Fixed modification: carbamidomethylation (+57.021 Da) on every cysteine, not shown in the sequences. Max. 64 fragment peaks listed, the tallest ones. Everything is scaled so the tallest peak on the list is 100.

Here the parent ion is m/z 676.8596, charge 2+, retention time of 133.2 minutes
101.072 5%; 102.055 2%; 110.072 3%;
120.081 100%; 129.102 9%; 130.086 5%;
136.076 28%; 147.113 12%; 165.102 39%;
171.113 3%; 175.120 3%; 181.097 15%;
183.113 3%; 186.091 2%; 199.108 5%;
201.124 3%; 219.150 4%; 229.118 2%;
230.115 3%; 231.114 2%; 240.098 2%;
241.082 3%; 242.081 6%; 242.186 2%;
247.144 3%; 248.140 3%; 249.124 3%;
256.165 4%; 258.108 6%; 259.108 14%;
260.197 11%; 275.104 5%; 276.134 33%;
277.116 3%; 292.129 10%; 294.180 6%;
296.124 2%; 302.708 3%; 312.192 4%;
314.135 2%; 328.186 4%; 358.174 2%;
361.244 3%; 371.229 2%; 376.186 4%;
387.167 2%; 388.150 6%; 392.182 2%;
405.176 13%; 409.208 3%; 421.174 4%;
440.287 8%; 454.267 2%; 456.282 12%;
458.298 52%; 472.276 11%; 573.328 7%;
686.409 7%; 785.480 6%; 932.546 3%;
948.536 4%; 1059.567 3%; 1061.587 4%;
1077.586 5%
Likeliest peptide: no confident match
Neutral mass: 1351.705 Da

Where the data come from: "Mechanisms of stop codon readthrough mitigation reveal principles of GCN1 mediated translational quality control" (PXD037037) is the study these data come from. Species listed for the study: Caenorhabditis elegans and Homo sapiens. The protease used was trypsin. Instrument: Q Exactive HF, HCD.